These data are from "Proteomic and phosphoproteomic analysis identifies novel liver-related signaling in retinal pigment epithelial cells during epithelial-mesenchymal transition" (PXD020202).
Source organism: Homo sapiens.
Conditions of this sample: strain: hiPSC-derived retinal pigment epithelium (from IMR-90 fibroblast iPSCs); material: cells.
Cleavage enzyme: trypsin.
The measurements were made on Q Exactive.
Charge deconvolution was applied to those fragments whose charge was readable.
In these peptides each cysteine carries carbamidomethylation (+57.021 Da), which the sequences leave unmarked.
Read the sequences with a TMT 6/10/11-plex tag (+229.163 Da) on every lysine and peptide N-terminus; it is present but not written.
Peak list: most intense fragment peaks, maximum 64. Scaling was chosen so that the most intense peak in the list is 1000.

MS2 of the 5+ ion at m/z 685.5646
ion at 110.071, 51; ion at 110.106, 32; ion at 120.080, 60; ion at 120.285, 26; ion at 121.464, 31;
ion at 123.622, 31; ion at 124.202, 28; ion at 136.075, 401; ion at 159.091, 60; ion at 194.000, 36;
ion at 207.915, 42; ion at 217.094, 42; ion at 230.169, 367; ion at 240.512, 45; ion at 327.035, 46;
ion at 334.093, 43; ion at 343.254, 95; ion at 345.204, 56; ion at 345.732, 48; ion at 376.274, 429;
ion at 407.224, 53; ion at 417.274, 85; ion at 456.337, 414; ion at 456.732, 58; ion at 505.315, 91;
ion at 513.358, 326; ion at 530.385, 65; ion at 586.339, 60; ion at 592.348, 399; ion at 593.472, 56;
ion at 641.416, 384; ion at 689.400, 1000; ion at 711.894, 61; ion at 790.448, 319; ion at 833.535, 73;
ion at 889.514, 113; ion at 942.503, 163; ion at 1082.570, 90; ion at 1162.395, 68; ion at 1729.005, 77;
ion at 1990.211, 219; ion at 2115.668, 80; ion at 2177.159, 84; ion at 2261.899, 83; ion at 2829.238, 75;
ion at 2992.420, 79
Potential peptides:
1. ILGQEGDASYLASEISTWDGVIVTPSEK	very likely, 90%
PTMs: only the fixed ones; Bonds covered: 11 of 27; Protein: Interleukin enhancer-binding factor 2 (ILF2, Q12905); Organism: Homo sapiens; Residues the ladder does not order: E5-D7, A8-I22
Interpreted peaks: [(136.075, "Imm-Y"), (159.091, "Imm-W"), (230.169, "tag ion"), (343.254, "b_1"), (345.204, "y_4(2+)"), (376.274, "y_1"), (456.337, "b_2"), (505.315, "y_2"), (513.358, "b_3"), (592.348, "y_3"), (641.416, "b_4"), (689.400, "y_4"), (790.448, "y_5"), (889.514, "y_6"), (942.503, "b_7"), (1082.570, "b_9-H2O")]